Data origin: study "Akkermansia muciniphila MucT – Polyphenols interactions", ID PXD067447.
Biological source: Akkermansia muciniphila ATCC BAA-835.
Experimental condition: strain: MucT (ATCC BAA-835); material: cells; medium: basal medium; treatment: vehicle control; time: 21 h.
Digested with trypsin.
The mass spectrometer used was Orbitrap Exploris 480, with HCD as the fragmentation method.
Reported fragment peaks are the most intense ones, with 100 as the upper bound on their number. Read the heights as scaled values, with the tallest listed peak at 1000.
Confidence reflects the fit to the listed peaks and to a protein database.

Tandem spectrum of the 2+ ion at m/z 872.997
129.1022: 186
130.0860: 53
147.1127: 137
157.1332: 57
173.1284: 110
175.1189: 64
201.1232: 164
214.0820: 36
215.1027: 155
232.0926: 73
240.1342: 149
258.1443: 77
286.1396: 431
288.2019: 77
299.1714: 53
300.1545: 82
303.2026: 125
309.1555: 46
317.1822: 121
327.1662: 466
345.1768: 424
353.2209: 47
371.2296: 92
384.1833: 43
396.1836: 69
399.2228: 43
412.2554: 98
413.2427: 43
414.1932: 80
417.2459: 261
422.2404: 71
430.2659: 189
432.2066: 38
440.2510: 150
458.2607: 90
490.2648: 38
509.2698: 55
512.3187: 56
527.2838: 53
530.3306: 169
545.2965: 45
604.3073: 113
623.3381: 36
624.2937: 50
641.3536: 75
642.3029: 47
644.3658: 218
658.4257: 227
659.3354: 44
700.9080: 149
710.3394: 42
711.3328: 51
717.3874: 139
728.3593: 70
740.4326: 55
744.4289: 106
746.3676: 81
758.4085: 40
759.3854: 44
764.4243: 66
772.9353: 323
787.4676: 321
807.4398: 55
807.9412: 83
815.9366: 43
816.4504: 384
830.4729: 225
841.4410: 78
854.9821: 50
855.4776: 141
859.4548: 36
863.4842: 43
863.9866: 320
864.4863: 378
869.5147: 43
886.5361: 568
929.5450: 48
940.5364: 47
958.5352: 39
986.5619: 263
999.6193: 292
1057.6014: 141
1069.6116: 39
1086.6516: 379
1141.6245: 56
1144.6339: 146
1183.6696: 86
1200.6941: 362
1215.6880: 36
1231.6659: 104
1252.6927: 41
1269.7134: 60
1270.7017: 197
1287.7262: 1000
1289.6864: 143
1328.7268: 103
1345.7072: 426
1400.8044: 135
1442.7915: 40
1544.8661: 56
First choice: LSGSISNSIVEKINGVK
Est. probability: 99%
PTMs: none; Calculated mass: 1743.9731 Da; Matched intensity: 68%; Cleavages seen: 15 of 16
Ion assignments:
m/z 129.1022: y1-H2O+
m/z 130.0860: y1-NH3+
m/z 147.1127: y1+
m/z 173.1284: a2+
m/z 201.1232: b2+
m/z 214.0820: internal-SGS-H2O
m/z 232.0926: internal-SGS
m/z 240.1342: b3-H2O+
m/z 258.1443: b3+
m/z 303.2026: y3+
m/z 317.1822: a4+
m/z 327.1662: b4-H2O+
m/z 345.1768: b4+
m/z 353.2209: internal-EKI-H2O
m/z 371.2296: internal-EKI
m/z 417.2459: y4+
m/z 430.2659: a5+
m/z 440.2510: b5-H2O+
m/z 458.2607: b5+
m/z 527.2838: b6-H2O+
m/z 530.3306: y5+
m/z 545.2965: b6+
m/z 642.3029: b7-NH3+
m/z 644.3658: y12++
m/z 658.4257: y6+
m/z 659.3354: b7+
m/z 700.9080: y13++
m/z 728.3593: b8-H2O+
m/z 744.4289: y14++
m/z 746.3676: b8+
m/z 764.4243: y15-NH3++
m/z 772.9353: y15++
m/z 787.4676: y7+
m/z 807.4398: y16-H2O++
m/z 807.9412: y16-NH3++
m/z 816.4504: y16++
m/z 841.4410: b9-H2O+
m/z 859.4548: b9+
m/z 863.9866: prec-H2O++
m/z 864.4863: prec-NH3++
m/z 869.5147: y8-NH3+
m/z 886.5361: y8+
m/z 999.6193: y9+
m/z 1086.6516: y10+
m/z 1183.6696: y11-NH3+
m/z 1200.6941: y11+
m/z 1269.7134: y12-H2O+
m/z 1270.7017: y12-NH3+
m/z 1287.7262: y12+
m/z 1400.8044: y13+
m/z 1442.7915: b14+
m/z 1544.8661: y15+
Apparently also in the isolation window: VDAIGGSSAGVIINSEVR (2+, m/z 872.46): y1+ 175.1189, b2+ 215.1027, b3+ 286.1396, b4+ 399.2228, y4+ 490.2648, y5+ 604.3073, y6+ 717.3874, y7+ 830.4729, y8+ 929.5450, y9+ 986.5619, y10+ 1057.6014, y11+ 1144.6339, y12+ 1231.6659, y14+ 1345.7072